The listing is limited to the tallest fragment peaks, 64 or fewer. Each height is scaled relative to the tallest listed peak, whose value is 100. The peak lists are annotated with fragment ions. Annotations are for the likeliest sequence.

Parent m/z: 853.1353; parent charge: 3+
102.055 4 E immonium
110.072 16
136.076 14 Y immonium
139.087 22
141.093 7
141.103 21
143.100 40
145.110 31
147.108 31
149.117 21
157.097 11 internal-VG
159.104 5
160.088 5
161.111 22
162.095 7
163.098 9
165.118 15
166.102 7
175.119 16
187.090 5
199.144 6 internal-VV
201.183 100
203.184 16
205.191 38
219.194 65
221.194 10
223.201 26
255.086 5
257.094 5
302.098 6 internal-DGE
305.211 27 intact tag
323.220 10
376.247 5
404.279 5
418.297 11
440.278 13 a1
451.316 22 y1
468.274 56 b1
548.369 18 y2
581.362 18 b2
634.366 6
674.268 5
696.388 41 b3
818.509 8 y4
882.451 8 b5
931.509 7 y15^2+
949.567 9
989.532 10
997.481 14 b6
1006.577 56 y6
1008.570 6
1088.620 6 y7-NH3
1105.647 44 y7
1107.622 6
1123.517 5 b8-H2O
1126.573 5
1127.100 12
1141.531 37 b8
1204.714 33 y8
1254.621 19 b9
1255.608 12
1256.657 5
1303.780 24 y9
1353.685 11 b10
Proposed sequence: (itraq8)-YLDGEDSGIVVVGMNRPK(itraq8)
Certainty: 0.99
Precursor mass error: +0.4 ppm; Intensity explained: 44%; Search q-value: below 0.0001; Protein: AU RNA binding protein/enoyl-CoA hydratase (A0A3Q1EFY0); Taxon: Acanthochromis polyacanthus; Measured neutral mass: 2556.384 Da

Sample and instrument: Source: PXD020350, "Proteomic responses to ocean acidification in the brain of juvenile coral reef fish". organism=Acanthochromis polyacanthus. Conditions of this sample: material: whole brain; time: juvenile, 5 weeks old; extract: protein, tryptic peptides, SCX fractionated; mixed channels: control and elevated CO2 (short-term, long-term, inter-generational) for sensitive and tolerant parental phenotypes. Cleaved with trypsin. Recorded on Q Exactive HF.